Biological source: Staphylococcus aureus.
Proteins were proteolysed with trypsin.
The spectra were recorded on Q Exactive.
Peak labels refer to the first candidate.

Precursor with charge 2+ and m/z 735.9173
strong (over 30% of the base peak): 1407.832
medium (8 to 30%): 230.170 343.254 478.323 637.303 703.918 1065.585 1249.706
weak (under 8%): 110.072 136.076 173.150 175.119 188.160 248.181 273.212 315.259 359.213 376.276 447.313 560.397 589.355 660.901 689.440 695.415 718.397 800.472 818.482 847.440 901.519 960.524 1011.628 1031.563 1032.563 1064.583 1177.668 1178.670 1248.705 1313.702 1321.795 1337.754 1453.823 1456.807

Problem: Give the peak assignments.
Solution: 136.08 -> Y immonium, 230.17 -> whole tag, 315.26 -> a1, 343.25 -> b1, 376.28 -> y1, 447.31 -> y2, 478.32 -> a2, 560.40 -> y3, 589.36 -> b3-64, 689.44 -> y4, 703.92 -> prec-64^2, 718.40 -> b4-64, 800.47 -> y5-18, 818.48 -> y5, 847.44 -> b5-64, 901.52 -> y6-64, 960.52 -> b6-64, 1031.56 -> b7-64, 1064.58 -> y7-64

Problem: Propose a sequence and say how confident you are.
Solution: [TMT6plex]-LYM[Oxidation]EELAK[TMT6plex]
Match confidence: very high
Alternatives: none close

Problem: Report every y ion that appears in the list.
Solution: y1, y2, y3, y4 and y5.